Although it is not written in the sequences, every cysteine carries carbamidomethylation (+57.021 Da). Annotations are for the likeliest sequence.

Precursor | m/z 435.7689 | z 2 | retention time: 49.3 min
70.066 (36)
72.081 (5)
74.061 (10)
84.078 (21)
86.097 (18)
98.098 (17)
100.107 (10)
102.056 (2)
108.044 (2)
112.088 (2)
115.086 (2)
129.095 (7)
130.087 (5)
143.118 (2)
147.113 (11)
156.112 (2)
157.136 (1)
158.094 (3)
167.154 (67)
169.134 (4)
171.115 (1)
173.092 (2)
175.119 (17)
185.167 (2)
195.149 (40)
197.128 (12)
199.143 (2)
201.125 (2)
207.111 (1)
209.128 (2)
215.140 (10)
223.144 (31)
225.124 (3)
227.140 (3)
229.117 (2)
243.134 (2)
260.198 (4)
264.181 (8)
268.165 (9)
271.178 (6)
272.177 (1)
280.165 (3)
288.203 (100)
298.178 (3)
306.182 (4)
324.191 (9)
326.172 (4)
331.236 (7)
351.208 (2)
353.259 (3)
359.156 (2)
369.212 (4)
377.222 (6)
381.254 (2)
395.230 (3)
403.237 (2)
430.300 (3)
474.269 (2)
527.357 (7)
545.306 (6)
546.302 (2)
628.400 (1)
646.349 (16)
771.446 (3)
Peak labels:
y1	147.113
y2	260.198
y3	331.236
y4	430.300
y5	527.357
y5++	264.181
y6	628.400
b2	243.134
y1-NH3	130.087
b2-H2O	225.124
b3-H2O	326.172
a1	102.056
a2	215.140
int PVA	268.165
int TPV-H2O	280.165
int TPV	298.178
int TPVA	369.212
immonium P	70.066
immonium V	72.081
immonium T	74.061
immonium L/I	86.097
Best match: ELTPVAIK
P(correct): 99%
Runners-up: -
Elemental formula: C40H71N9O12; Mass error: +1.2 ppm; Backbone bonds with an ion: 6 of 7; Protein match: Glutathione-disulfide reductase (gor, A0A0H2ZQK4); Protein positions: 307-314; Taxon: Streptococcus pneumoniae; Neutral mass: 869.523 Da; Order not shown by the fragments: E1-L2

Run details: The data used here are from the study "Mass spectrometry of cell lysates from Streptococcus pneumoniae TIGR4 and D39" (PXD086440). Species listed for the study: Streptococcus pneumoniae TIGR4 and Streptococcus pneumoniae D39. Experimental condition: strain: TIGR4; genotype: wild type; material: cell lysate; extract: size-exclusion fractions 4-5, >10 kDa, SDS-PAGE band. Cleaved with trypsin. Which instrument? Q Exactive HF.